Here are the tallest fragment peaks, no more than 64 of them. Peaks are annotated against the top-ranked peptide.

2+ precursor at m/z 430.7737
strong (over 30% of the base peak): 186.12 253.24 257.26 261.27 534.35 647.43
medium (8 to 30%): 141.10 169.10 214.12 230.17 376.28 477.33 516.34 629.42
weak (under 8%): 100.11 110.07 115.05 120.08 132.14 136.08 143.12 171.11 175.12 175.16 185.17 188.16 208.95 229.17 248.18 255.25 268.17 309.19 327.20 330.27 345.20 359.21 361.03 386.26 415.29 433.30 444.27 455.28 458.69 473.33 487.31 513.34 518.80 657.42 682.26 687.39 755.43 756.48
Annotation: 186.12 = a3; 534.35 = y3; 647.43 = y4; 230.17 = tag ion; 376.28 = y1; 214.12 = b3; 516.34 = y3-H2O; 629.42 = y4-H2O; 327.20 = b4; 115.05 = b2; 415.29 = y2-H2O; 433.30 = y2; 309.19 = b4-H2O
Likeliest peptide: GGVLTGK(+229.16)
Estimated probability: 95%
Mods: a TMT 6/10/11-plex tag on K7
Molecular formula: C35[13C]4H70N9[15N]O11
Monoisotopic mass: 859.5330 Da
Intensity explained: 57%
Bonds covered: 5 of 6
Measured neutral mass: 859.533 Da

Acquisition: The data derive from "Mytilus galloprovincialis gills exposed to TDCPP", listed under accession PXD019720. Derived from Mytilus galloprovincialis. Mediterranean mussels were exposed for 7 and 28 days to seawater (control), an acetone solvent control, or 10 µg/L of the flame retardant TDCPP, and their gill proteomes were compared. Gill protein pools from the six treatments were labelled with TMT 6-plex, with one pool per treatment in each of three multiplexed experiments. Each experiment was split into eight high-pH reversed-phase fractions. Sample details: run type: fraction series; material: gills; mixed conditions: control, solvent control (acetone) and TDCPP 10 µg/L at 7 and 28 days; extract: high pH reversed-phase peptide fraction; fraction: fraction 4. The peptides result from digestion with trypsin. Instrument for these spectra: LTQ Orbitrap Elite.